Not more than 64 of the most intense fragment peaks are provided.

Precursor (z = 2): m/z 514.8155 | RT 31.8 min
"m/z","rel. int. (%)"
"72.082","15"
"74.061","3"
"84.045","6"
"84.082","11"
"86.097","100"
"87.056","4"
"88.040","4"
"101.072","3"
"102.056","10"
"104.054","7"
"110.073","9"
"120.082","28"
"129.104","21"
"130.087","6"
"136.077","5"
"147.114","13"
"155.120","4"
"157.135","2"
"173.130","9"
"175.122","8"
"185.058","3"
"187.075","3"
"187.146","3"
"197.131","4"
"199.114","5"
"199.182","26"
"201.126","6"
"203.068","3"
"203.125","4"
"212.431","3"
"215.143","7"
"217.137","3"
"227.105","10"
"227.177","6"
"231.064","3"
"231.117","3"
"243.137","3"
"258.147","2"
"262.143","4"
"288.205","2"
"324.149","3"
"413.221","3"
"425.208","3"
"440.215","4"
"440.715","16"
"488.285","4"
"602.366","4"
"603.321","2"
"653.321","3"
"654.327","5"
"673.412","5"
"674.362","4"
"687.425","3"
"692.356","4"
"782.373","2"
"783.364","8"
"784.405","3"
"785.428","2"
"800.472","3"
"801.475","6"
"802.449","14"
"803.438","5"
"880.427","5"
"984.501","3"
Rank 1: IIEAVTNLR (prob. 70%)
Peak assignments:
m/z 175.12: y(1)
m/z 288.21: y(2)
m/z 602.37: y(5)
m/z 673.41: y(6)
m/z 802.45: y(7)
m/z 227.18: b(2)
m/z 785.43: y(7)-NH3
m/z 199.18: a(2)
m/z 72.08: V immonium
m/z 74.06: T immonium
m/z 84.05: E-H2O immonium
m/z 86.10: L/I immonium
m/z 87.06: N immonium
m/z 102.06: E immonium

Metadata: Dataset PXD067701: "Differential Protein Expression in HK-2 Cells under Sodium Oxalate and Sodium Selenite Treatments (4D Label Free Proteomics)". Sample source (organism): Homo sapiens. Experimental condition: strain: HK-2; material: cells. Proteins were cut into peptides with trypsin. Acquisition: HCD on Q Exactive.